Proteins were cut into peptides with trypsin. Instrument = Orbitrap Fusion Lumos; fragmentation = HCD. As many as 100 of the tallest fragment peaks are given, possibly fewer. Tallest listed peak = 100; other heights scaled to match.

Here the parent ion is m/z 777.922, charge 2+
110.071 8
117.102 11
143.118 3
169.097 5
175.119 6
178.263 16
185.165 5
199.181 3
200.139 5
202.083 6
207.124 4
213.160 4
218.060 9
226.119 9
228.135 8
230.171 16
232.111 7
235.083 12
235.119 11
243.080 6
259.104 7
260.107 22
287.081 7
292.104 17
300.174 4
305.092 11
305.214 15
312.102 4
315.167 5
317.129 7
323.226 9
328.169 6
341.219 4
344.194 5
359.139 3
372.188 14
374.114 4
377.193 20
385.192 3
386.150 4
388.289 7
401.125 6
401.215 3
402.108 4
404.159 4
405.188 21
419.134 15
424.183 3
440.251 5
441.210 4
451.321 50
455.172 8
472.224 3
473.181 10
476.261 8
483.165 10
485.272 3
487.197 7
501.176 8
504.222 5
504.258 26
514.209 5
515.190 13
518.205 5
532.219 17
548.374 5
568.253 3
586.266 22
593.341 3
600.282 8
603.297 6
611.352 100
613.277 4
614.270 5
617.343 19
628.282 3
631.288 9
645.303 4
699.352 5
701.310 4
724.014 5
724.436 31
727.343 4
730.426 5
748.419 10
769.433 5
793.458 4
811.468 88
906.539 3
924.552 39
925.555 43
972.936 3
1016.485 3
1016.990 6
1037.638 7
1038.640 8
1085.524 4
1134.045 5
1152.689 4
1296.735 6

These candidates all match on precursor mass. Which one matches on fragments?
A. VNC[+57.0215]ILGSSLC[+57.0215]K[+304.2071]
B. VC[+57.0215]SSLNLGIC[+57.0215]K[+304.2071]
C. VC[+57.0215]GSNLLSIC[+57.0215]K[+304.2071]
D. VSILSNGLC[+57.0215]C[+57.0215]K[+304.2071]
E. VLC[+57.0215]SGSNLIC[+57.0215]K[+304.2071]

Option C.

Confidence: 99%
Matched peaks: a2 232.111, internal-GSN 259.104, b2 260.107, internal-C[+57.0215]GS-H2O 287.081, internal-C[+57.0215]GS 305.092, whole tag 305.214, internal-SNL 315.167, b3 317.129, internal-NLL 341.219, internal-GSNL 372.188, b4-H2O 386.150, b4 404.159, internal-C[+57.0215]GSN 419.134, y1 451.321, b5-NH3 501.176, b5 518.205, y2-H2O 593.341, a6 603.297, y2 611.352, b6-H2O 613.277, b6 631.288, y3 724.436, b7-NH3 727.343, y4-H2O 793.458, y4 811.468, y5-H2O 906.539, y5 924.552, y5 13C 925.555, y6 1037.638, y6 13C 1038.640